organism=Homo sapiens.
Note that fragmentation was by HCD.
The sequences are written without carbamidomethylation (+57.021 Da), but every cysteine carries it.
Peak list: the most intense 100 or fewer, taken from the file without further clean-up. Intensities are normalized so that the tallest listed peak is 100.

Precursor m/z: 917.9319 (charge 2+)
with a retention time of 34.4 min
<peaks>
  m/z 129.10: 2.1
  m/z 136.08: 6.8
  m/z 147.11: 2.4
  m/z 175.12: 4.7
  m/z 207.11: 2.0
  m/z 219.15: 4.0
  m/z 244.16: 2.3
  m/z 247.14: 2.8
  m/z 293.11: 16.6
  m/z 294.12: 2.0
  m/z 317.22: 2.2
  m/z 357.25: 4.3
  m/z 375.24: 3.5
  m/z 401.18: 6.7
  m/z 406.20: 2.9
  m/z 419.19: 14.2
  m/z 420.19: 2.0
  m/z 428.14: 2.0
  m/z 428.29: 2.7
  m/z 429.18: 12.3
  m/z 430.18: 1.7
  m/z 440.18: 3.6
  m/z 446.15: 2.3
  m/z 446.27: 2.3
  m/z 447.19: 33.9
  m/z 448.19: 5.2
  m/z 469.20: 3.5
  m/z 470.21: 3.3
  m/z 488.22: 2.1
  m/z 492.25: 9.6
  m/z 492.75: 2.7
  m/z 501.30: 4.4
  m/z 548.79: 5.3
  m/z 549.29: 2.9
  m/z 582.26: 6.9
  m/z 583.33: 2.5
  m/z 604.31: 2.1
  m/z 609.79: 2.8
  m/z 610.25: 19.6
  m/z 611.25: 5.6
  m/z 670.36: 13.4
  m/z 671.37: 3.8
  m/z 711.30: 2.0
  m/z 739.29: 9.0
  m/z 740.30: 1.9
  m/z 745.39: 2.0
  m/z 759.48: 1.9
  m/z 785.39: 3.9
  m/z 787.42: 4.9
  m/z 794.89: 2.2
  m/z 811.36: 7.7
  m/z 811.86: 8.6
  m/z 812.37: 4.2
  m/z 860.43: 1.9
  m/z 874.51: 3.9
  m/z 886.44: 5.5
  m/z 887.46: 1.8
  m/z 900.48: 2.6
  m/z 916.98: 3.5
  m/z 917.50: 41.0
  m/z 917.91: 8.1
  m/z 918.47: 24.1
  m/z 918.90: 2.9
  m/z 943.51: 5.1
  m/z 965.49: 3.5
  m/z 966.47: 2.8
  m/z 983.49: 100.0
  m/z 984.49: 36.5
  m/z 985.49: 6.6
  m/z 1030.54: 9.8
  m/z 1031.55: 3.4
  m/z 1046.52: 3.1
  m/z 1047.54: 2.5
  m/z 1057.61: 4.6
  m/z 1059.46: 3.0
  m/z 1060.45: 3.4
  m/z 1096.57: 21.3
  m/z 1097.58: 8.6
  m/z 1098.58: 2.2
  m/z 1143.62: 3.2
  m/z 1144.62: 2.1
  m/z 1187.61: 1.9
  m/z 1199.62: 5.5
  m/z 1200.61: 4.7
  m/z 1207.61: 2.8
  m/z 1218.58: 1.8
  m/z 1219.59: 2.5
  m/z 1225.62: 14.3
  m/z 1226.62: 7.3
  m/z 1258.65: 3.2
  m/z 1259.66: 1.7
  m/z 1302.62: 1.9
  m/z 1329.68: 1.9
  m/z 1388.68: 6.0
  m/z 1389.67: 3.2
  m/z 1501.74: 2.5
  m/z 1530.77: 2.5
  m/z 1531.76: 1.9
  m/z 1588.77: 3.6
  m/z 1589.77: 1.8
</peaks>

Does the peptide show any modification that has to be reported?
Yes. What should be reported: cyclisation to pyroglutamate on the N-terminus.

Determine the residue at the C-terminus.
That is arginine (R).

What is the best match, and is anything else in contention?
[Gln->pyro-Glu]-QTSFYELPTDSHASLR (0.99)

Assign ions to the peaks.
136.08 [imm. Y], 175.12 [y1], 293.11 [internal YE], 294.12 [internal YE M+1], 375.24 [y3], 406.20 [internal YEL], 419.19 [a4], 420.19 [a4 M+1], 429.18 [b4-H2O], 430.18 [b4-H2O M+1], 440.18 [internal FYE], 446.27 [y4], 447.19 [b4], 448.19 [b4 M+1], 492.25 [y9^2+], 492.75 [y9^2+ M+1], 548.79 [y10^2+], 549.29 [y10^2+ M+1], 582.26 [a5], 583.33 [y5], 604.31 [y11-H2O^2+], 610.25 [b5], 611.25 [b5 M+1], 670.36 [y6], 671.37 [y6 M+1], 711.30 [a6], 739.29 [b6], 785.39 [y7], 886.44 [y8], 965.49 [y9-H2O], 966.47 [y9-NH3], 983.49 [y9], 984.49 [y9 M+1], 985.49 [y9 M+2], 1096.57 [y10], 1097.58 [y10 M+1], 1098.58 [y10 M+2], 1207.61 [y11-H2O], 1225.62 [y11], 1226.62 [y11 M+1], 1388.68 [y12], 1389.67 [y12 M+1]

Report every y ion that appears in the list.
y1, y3, y4, y5, y6, y7, y8, y9, y10, y11 and y12.

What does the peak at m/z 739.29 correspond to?
The peak at m/z 739.29 comes from b6, that is, the first 6 residues (QTSFYE), charge 1+.